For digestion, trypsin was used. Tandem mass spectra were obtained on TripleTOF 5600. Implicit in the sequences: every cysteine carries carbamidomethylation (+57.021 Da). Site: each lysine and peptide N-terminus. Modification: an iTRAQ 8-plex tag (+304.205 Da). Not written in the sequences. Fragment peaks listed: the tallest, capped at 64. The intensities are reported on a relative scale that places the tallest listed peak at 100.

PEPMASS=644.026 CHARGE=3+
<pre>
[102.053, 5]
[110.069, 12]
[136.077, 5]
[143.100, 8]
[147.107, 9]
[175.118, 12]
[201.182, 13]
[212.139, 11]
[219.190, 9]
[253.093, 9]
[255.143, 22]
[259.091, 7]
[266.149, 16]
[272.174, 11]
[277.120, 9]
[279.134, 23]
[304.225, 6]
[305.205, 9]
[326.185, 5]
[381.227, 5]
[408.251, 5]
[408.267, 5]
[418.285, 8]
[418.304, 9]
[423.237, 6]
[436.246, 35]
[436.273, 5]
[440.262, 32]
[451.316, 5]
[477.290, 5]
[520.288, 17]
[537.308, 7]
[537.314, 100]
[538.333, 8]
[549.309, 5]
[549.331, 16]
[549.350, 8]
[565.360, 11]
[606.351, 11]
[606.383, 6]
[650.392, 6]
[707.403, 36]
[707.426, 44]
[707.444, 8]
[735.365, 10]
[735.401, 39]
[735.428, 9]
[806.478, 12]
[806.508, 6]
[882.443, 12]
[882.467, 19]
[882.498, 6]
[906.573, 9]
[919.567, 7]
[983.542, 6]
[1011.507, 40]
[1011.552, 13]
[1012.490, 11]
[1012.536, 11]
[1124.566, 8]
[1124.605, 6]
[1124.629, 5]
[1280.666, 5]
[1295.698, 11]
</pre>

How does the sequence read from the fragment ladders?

Precursor m/z 644.026, charge 3+, neutral mass 1929.056 Da.

Reading from the C-terminal end, the y series starts at water plus a proton (19.018):
y1 175.118: +156.100 = R
y2 272.174: +97.056 = P
y4 440.262: +168.088 = a gap consistent with A + P
y5 537.314: +97.052 = P
y6 650.392: +113.078 = L/I
y7 707.426: +57.034 = G
y8 806.478: +99.052 = V
y9 919.567: +113.089 = L/I
Last y ion to whole peptide (MH+): 1010.50 = residues not identified by this step

b-ion ladder, read starting at the N-terminus, from a single proton (1.007):
b1 436.246: +435.239 = M with the terminal +304.21
b2 549.331: +113.085 = L/I
b3 606.351: +57.020 = G
b4 735.401: +129.050 = E
b5 882.467: +147.066 = F
b6 1011.507: +129.040 = E
b7 1124.605: +113.098 = L/I

From these steps alone: MLGEFELVGLP(168.088 Da)PR. I and L are not distinguished.

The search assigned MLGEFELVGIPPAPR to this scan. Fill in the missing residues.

168.088: PA, 168.090 by calculation
The whole peptide comes to 1929.070 Da, against 1929.056 measured.

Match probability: 0.99
Peak identities:
imm. E: 102.053
y(1): 175.118
y(2)-NH3: 255.143
internal PPA: 266.149
y(2): 272.174
y(3)-NH3: 326.185
a(1): 408.251
y(4)-NH3: 423.237
b(1): 436.246
y(4): 440.262
y(5)-NH3: 520.288
y(5): 537.314
b(2): 549.331
b(3): 606.351
y(6): 650.392
a(4): 707.403
y(7): 707.426
b(4): 735.401
y(8): 806.478
b(5): 882.467
y(9): 919.567
b(6): 1011.507
b(7): 1124.605
b(9): 1280.666